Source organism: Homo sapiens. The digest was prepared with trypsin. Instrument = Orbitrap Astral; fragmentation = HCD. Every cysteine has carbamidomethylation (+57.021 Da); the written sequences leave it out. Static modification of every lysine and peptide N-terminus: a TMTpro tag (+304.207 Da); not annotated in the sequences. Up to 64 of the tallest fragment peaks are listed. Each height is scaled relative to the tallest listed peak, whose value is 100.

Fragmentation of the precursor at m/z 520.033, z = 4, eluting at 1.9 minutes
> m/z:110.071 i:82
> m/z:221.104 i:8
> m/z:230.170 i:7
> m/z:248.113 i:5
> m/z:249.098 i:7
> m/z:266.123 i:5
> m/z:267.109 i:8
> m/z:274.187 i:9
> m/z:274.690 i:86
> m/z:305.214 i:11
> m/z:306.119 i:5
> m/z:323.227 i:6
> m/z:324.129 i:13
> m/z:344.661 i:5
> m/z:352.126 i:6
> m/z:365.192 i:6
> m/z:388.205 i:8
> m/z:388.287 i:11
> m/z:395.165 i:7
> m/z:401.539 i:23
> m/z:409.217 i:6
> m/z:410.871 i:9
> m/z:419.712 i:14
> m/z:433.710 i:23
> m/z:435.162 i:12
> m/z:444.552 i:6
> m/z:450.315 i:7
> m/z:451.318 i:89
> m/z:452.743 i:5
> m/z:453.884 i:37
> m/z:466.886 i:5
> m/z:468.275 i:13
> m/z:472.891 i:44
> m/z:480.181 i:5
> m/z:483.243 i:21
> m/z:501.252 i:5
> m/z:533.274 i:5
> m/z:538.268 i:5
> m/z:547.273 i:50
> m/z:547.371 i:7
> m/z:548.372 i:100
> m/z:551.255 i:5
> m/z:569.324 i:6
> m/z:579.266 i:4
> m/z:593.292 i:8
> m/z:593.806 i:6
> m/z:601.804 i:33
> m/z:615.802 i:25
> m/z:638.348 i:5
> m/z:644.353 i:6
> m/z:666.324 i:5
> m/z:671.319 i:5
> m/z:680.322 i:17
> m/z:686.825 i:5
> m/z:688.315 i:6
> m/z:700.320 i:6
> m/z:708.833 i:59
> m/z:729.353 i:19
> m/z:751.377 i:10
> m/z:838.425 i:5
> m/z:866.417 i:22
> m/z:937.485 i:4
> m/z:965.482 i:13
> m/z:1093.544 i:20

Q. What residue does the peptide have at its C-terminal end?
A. Lysine, written K.

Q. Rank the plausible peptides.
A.
1) YTCHVQHEGLPK, 99%

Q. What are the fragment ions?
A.
- 548.372: y2
- 451.318: y1
- 274.690: y2++
- 110.071: immonium H
- 708.833: b9++
- 547.273: b6++
- 472.891: b9+++
- 453.884: b8+++
- 615.802: b7++
- 433.710: b4++
- 866.417: b4
- 483.243: b5++
- 1093.544: b6
- 729.353: b3
- 680.322: b8++
- 468.275: b1
- 965.482: b5
- 324.129: HEG internal
- 305.214: cleaved tag
- 410.871: b7+++
- 267.109: HE internal
- 249.098: HE-H2O internal
- 395.165: QHE internal
- 700.320: b9-NH3++
- 569.324: b2
- 365.192: HVQ internal
- 671.319: b8-H2O++
- 306.119: HEG-H2O internal
- 266.123: QH internal
- 538.268: b6-H2O++
- 937.485: a5

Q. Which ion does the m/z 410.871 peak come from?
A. The peak at m/z 410.871 is the ion b7+++, which here means the first 7 residues (YTCHVQH), charge 3+.

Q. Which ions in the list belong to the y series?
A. y1 and y2.